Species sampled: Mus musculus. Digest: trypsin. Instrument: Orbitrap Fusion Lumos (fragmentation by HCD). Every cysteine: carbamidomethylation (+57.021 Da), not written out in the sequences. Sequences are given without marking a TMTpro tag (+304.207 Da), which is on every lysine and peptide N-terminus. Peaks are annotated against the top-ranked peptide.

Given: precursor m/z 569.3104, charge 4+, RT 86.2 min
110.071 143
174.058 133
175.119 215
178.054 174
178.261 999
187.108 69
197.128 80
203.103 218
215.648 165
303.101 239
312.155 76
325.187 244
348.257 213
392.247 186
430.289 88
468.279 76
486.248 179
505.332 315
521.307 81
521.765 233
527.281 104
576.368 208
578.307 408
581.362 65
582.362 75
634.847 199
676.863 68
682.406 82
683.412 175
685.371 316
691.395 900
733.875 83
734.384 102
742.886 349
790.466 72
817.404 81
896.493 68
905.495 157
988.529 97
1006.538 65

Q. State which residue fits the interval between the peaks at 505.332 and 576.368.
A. The distance between the peaks is 71.036, which fits the residue mass of alanine (A), 71.037.

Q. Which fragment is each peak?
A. y1 (175.119); y3 (430.289); y3++ (215.648); y8++ (486.248); y9++ (521.765); y10++ (578.307); y11++ (634.847); y12++ (685.371); y13++ (742.886); b1 (392.247); b2 (505.332); b3 (576.368); b4 (691.395); b5 (790.466); b6 (905.495); b7 (1006.538); y7-NH3 (817.404); y12-NH3++ (676.863); y13-H2O++ (733.875); b7-H2O (988.529); imm H (110.071)

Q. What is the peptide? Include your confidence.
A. SLADVDTILAHTMGDVRR
Confidence: 0.99
Not ruled out: none

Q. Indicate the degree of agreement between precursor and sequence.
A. Since the calculated m/z is 569.3103, the error works out to +0.1 ppm.

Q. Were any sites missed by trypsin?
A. 1 in total, after R17.

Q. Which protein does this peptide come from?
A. Laminin subunit beta-2 (Lamb2, Q61292), residues 1566 to 1583.

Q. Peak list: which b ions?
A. b1, b2, b3, b4, b5, b6 and b7.